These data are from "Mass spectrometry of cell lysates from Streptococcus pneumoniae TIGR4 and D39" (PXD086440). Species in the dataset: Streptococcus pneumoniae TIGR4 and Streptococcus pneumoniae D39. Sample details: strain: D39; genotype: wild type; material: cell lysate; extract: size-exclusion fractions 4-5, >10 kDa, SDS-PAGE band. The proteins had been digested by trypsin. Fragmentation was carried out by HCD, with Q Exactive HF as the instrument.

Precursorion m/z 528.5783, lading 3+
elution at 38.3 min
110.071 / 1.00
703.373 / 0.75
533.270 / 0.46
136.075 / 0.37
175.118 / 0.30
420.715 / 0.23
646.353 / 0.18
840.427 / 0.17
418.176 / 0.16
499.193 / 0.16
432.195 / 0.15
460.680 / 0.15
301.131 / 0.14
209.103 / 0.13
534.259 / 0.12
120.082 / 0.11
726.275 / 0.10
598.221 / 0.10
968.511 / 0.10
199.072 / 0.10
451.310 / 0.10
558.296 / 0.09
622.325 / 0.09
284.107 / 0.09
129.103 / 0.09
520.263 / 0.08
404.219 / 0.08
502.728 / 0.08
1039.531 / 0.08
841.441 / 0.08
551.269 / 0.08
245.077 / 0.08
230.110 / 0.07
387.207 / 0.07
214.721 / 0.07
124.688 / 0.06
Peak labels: y1 +R at 175.118, y4 +TQE at 533.270, y5 +L at 646.353, y6 +G at 703.373, y7 +H at 840.427, y7(2+) at 420.715, y9 +AQ at 1039.531, y9(2+) at 520.263, b2 +ED at 245.077, b5-H2O at 598.221, b6-H2O at 726.275, b8-H2O(2+) at 460.680, internal HA at 209.103, internal YH at 301.131, immonium H at 110.071, immonium Y at 136.075
Likeliest peptide: EDYHAQHGLTQER
Confidence in the match: 0.99
Could also be: n/a
Modifications: none
Formula: C66H98N22O24
Matched intensity: 69%
Cleavages seen: 7 of 12
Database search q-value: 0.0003